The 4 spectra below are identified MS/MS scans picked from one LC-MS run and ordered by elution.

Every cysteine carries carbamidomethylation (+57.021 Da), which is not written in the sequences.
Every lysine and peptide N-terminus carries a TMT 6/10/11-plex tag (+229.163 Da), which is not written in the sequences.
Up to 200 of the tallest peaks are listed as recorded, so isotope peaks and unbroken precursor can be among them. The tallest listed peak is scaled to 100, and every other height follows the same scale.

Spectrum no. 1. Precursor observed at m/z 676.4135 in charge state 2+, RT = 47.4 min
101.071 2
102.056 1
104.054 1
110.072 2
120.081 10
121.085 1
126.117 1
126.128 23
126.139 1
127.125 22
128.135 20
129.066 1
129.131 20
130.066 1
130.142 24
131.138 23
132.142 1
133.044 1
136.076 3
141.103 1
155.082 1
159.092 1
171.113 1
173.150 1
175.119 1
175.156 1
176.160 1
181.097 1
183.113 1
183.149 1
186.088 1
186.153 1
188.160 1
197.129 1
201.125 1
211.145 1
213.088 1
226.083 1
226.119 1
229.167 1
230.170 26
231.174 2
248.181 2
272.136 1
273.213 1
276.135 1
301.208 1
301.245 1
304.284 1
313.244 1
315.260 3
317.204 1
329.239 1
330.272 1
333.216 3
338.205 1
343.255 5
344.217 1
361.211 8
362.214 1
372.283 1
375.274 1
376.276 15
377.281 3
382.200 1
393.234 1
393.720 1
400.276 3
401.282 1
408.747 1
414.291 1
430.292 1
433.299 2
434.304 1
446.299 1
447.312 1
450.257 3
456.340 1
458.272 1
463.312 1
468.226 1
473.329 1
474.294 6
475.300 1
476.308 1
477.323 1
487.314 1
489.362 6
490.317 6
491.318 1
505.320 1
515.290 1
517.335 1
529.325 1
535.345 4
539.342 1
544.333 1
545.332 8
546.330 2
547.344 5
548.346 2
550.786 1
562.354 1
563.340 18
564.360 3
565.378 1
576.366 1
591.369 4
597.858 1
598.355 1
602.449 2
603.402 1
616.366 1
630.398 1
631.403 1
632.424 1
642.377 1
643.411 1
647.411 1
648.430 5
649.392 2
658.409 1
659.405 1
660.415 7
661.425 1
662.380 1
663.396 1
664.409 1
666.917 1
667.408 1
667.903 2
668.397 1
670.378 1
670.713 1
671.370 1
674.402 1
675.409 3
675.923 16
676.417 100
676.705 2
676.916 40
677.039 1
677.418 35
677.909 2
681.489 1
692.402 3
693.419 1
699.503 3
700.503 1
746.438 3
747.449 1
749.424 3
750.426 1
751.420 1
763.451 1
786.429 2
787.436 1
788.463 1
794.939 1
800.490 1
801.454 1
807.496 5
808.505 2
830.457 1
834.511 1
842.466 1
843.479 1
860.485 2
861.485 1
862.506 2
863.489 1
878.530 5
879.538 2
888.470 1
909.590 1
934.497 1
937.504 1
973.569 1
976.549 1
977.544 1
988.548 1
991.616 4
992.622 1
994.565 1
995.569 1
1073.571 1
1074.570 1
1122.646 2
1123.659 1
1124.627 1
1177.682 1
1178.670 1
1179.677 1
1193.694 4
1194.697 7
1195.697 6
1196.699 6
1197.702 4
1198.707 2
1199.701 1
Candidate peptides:
- MLAFGLNK (confidence 0.99)
From protein: SBF1/SBF2 domain-containing protein (6430548M08Rikl, A6IZL7)
Precursor neutral mass: 1350.812 Da
Cleavage: one end was not made by the enzyme
Peak labels: [(104.054, "immonium M"), (120.081, "immonium F"), (121.085, "immonium F iso1"), (126.117, "reporter ion"), (126.128, "reporter ion"), (127.125, "reporter ion"), (128.135, "reporter ion"), (129.131, "reporter ion"), (130.142, "reporter ion"), (131.138, "reporter ion"), (132.142, "reporter ion iso1"), (230.170, "whole tag"), (231.174, "whole tag iso1"), (276.135, "internal AFG"), (333.216, "a1"), (361.211, "b1"), (362.214, "b1 iso1"), (376.276, "y1"), (377.281, "y1 iso1"), (446.299, "a2"), (474.294, "b2"), (475.300, "b2 iso1"), (490.317, "y2"), (491.318, "y2 iso1"), (517.335, "a3"), (545.332, "b3"), (546.330, "b3 iso1"), (603.402, "y3"), (664.409, "a4"), (667.408, "precursor-H2O++"), (667.903, "precursor-NH3++"), (676.417, "precursor++"), (676.916, "precursor++ iso1"), (677.418, "precursor++ iso2"), (692.402, "b4"), (749.424, "b5"), (750.426, "b5 iso1"), (807.496, "y5"), (808.505, "y5 iso1"), (834.511, "a6"), (862.506, "b6"), (878.530, "y6"), (879.538, "y6 iso1"), (976.549, "b7"), (991.616, "y7"), (992.622, "y7 iso1")]

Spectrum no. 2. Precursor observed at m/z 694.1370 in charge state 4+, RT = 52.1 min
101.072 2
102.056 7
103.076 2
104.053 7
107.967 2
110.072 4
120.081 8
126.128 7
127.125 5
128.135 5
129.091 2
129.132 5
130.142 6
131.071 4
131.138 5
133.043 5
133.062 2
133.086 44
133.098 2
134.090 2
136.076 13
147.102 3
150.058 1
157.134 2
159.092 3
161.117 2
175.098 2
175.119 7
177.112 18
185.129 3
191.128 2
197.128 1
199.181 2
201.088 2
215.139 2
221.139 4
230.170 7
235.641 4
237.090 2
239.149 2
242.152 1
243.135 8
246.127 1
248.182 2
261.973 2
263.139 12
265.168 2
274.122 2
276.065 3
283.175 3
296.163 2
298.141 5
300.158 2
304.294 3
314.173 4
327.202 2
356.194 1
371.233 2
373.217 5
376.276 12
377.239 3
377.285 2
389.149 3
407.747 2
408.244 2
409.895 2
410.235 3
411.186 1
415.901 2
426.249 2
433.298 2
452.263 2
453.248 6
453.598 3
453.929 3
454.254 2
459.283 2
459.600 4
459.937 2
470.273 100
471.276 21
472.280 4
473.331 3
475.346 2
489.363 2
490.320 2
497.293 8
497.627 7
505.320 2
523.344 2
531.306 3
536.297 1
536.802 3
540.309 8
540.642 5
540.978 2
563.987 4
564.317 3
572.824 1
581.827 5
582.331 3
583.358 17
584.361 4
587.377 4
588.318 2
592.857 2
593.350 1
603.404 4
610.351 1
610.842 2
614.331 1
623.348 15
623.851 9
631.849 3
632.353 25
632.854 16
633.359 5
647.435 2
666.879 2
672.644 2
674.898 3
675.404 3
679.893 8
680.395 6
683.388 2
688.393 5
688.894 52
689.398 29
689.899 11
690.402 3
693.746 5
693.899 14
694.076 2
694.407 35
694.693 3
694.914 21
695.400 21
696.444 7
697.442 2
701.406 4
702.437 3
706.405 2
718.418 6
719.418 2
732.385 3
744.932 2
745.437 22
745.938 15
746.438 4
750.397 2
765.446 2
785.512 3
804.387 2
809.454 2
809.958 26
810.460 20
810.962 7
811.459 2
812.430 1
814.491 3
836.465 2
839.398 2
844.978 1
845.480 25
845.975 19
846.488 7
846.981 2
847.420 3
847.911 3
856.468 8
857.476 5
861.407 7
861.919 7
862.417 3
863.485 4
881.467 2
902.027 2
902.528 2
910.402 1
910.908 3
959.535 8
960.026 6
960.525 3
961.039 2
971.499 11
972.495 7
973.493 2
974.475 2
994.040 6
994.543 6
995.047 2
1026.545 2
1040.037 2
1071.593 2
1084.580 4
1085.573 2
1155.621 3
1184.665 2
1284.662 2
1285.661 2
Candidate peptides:
- KDGSASGTTLLEALDCILPPTR (confidence 0.99)
Precursor neutral mass: 2772.519 Da
Peak labels: [(102.056, "immonium E"), (126.128, "reporter ion"), (127.125, "reporter ion"), (128.135, "reporter ion"), (129.132, "reporter ion"), (130.142, "reporter ion"), (131.138, "reporter ion"), (133.043, "immonium C(cam)"), (157.134, "internal AL-CO"), (175.119, "y1"), (185.129, "internal AL"), (197.128, "internal TL-H2O"), (201.088, "internal EA"), (215.139, "internal TL"), (230.170, "whole tag"), (235.641, "y4++"), (243.135, "internal LE"), (246.127, "internal CI-CO"), (274.122, "internal CI"), (276.065, "internal DC"), (283.175, "y5-H2O++"), (296.163, "internal PPT"), (300.158, "internal ALD"), (314.173, "internal LEA"), (356.194, "y3-NH3"), (371.233, "b3-H2O++"), (373.217, "y3"), (389.149, "internal LDC"), (452.263, "y4-H2O"), (453.248, "y4-NH3"), (454.254, "y4-NH3 iso1"), (459.283, "b5++"), (470.273, "y4"), (471.276, "y4 iso1"), (472.280, "y4 iso2"), (531.306, "b7++"), (572.824, "b8-H2O++"), (581.827, "b8++"), (582.331, "b8++ iso1"), (583.358, "y5"), (584.361, "y5 iso1"), (623.348, "b9-H2O++"), (623.851, "b9-H2O++ iso1"), (632.353, "b9++"), (632.854, "b9++ iso1"), (633.359, "b9++ iso2"), (679.893, "b10-H2O++"), (680.395, "b10-H2O++ iso1"), (688.894, "b10++"), (689.398, "b10++ iso1"), (689.899, "b10++ iso2"), (690.402, "b10++ iso3"), (696.444, "y6"), (697.442, "y6 iso1"), (745.437, "b11++"), (745.938, "b11++ iso1"), (746.438, "b11++ iso2"), (809.958, "b12++"), (810.460, "b12++ iso1"), (810.962, "b12++ iso2"), (811.459, "b12++ iso3"), (836.465, "b13-H2O++"), (845.480, "b13++"), (845.975, "b13++ iso1"), (856.468, "y7"), (857.476, "y7 iso1"), (902.027, "b14++"), (902.528, "b14++ iso1"), (959.535, "b15++"), (971.499, "y8"), (972.495, "y8 iso1"), (973.493, "y8 iso2"), (1084.580, "y9"), (1155.621, "y10"), (1284.662, "y11"), (1285.661, "y11 iso1")]

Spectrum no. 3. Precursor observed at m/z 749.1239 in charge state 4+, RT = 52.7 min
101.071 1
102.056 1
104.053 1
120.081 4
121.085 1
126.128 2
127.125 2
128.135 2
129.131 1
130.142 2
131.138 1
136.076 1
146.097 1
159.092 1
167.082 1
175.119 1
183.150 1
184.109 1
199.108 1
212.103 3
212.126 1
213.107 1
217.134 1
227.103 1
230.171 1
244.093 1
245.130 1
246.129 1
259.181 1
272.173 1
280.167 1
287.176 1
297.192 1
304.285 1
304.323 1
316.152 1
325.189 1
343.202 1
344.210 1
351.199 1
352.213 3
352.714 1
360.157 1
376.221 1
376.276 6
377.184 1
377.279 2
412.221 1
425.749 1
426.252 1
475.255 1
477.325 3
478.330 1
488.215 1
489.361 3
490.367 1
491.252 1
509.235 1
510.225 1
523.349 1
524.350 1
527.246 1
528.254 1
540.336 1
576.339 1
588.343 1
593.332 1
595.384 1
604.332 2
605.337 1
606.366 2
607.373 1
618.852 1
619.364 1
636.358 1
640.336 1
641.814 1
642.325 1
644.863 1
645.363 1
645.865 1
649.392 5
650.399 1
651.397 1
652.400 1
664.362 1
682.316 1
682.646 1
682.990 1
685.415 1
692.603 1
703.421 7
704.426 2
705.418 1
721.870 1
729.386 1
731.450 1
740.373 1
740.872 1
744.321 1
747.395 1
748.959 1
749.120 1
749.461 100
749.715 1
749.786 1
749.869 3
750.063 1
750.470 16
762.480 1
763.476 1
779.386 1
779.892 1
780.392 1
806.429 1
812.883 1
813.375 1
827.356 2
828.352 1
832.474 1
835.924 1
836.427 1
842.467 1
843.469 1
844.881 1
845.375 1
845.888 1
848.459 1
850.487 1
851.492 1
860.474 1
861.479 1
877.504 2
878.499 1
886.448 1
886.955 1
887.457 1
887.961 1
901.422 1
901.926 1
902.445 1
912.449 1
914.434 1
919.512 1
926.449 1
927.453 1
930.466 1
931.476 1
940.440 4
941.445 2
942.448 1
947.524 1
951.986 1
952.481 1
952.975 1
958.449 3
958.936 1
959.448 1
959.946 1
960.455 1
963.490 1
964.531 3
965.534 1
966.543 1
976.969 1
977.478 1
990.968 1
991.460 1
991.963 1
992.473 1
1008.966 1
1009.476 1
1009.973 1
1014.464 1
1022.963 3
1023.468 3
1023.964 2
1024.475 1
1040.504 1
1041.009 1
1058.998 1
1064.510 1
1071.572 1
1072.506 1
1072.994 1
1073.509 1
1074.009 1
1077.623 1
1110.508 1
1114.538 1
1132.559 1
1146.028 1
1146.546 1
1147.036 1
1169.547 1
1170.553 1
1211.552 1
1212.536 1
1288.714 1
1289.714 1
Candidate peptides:
- NM[Oxidation]IPFDQMTIDDLNEVFPETK with a sodium ion in place of a proton (+21.982 Da) (unlocalised) (confidence 0.90)
From protein: ATP synthase peripheral stalk subunit d, mitochondrial (Atp5pd, P31399)
Precursor neutral mass: 2992.466 Da
Peak labels: [(101.071, "immonium Q"), (102.056, "immonium E"), (104.053, "immonium M"), (120.081, "immonium F"), (121.085, "immonium F iso1"), (126.128, "reporter ion"), (127.125, "reporter ion"), (128.135, "reporter ion"), (129.131, "reporter ion"), (130.142, "reporter ion"), (131.138, "reporter ion"), (230.171, "whole tag"), (352.213, "y4++"), (352.714, "y4++ iso1"), (360.157, "internal PFD"), (376.276, "y1"), (377.279, "y1 iso1"), (425.749, "y5++"), (426.252, "y5++ iso1"), (477.325, "y2"), (478.330, "y2 iso1"), (488.215, "internal PFDQ"), (491.252, "b2"), (540.336, "b3-CH4SO"), (576.339, "a3"), (604.332, "b3"), (605.337, "b3 iso1"), (606.366, "y3"), (607.373, "y3 iso1"), (685.415, "y4-H2O"), (703.421, "y4"), (704.426, "y4 iso1"), (721.870, "y10++"), (749.120, "precursor++++"), (779.386, "y11++"), (779.892, "y11++ iso1"), (780.392, "y11++ iso2"), (832.474, "y5-H2O"), (835.924, "y12++"), (836.427, "y12++ iso1"), (848.459, "b5"), (850.487, "y5"), (851.492, "y5 iso1"), (886.448, "y13++"), (886.955, "y13++ iso1"), (887.457, "y13++ iso2"), (887.961, "y13++ iso3"), (963.490, "b6"), (1064.510, "y16-H2O++"), (1288.714, "y9-NH3"), (1289.714, "y9-NH3 iso1")]

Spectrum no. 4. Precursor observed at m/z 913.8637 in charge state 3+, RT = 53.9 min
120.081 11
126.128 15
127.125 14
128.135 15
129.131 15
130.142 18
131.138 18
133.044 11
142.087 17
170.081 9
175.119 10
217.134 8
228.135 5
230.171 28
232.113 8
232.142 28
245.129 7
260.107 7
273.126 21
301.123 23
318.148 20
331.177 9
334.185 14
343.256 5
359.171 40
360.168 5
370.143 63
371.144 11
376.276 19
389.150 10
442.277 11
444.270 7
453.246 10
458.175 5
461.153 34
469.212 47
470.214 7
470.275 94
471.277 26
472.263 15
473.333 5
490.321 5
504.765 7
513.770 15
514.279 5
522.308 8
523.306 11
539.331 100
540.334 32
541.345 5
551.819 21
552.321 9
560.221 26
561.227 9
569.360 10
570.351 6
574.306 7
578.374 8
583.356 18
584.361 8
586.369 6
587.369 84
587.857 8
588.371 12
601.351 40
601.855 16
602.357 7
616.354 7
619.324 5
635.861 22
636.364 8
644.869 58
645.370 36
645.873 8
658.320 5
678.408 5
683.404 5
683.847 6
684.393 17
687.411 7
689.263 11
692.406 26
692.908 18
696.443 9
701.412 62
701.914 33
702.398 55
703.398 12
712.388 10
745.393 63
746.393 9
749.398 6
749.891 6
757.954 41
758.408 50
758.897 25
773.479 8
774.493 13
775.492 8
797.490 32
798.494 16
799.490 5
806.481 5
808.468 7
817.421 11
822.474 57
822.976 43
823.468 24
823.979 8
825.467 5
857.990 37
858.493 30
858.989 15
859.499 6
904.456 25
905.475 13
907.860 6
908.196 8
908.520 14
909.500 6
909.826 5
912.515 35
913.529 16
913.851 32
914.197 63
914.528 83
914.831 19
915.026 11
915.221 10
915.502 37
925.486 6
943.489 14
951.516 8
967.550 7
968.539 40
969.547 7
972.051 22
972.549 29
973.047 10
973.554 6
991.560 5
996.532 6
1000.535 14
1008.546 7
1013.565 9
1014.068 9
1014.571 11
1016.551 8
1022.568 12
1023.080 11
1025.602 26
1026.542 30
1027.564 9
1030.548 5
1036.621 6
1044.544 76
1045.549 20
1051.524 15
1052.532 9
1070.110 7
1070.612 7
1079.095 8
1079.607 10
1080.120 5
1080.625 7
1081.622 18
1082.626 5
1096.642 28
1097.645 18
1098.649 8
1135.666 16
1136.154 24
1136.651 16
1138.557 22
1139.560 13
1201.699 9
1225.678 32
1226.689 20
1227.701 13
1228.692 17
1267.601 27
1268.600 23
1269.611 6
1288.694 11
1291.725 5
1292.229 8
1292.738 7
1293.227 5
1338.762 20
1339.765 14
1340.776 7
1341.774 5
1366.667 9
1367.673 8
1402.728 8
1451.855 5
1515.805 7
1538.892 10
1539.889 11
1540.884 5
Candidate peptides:
- KEGNASGVSLLEALDTILPPTR (confidence 0.99)
Precursor neutral mass: 2738.569 Da
Peak labels: [(126.128, "reporter ion"), (127.125, "reporter ion"), (128.135, "reporter ion"), (129.131, "reporter ion"), (130.142, "reporter ion"), (131.138, "reporter ion"), (175.119, "y1"), (230.171, "whole tag"), (444.270, "b4++"), (453.246, "y4-NH3"), (470.275, "y4"), (471.277, "y4 iso1"), (523.306, "b6++"), (551.819, "b7++"), (552.321, "b7++ iso1"), (583.356, "y5"), (584.361, "y5 iso1"), (601.351, "b8++"), (601.855, "b8++ iso1"), (602.357, "b8++ iso2"), (635.861, "b9-H2O++"), (636.364, "b9-H2O++ iso1"), (644.869, "b9++"), (645.370, "b9++ iso1"), (645.873, "b9++ iso2"), (692.406, "b10-H2O++"), (692.908, "b10-H2O++ iso1"), (696.443, "y6"), (701.412, "b10++"), (701.914, "b10++ iso1"), (757.954, "b11++"), (797.490, "y7"), (798.494, "y7 iso1"), (822.474, "b12++"), (822.976, "b12++ iso1"), (857.990, "b13++"), (858.493, "b13++ iso1"), (858.989, "b13++ iso2"), (859.499, "b13++ iso3"), (907.860, "precursor-H2O+++"), (908.196, "precursor-H2O+++ iso1"), (972.051, "b15++"), (972.549, "b15++ iso1"), (973.047, "b15++ iso2"), (973.554, "b15++ iso3"), (1013.565, "b16-H2O++"), (1014.068, "b16-H2O++ iso1"), (1014.571, "b16-H2O++ iso2"), (1022.568, "b16++"), (1025.602, "y9"), (1070.110, "b17-H2O++"), (1070.612, "b17-H2O++ iso1"), (1096.642, "y10"), (1097.645, "y10 iso1"), (1098.649, "y10 iso2"), (1135.666, "b18++"), (1201.699, "b8"), (1225.678, "y11"), (1226.689, "y11 iso1"), (1227.701, "y11 iso2"), (1338.762, "y12"), (1339.765, "y12 iso1"), (1340.776, "y12 iso2"), (1341.774, "y12 iso3"), (1451.855, "y13"), (1538.892, "y14"), (1539.889, "y14 iso1"), (1540.884, "y14 iso2")]

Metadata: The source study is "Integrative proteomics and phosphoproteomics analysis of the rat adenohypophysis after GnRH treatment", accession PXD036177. Source organism: Rattus norvegicus. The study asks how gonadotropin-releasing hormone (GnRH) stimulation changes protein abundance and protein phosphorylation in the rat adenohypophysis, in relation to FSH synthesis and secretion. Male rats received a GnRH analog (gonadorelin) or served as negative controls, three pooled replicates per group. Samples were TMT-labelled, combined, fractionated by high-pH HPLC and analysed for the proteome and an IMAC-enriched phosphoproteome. Proteolytic enzyme: trypsin. Tandem mass spectra were obtained on Q Exactive HF by means of HCD fragmentation.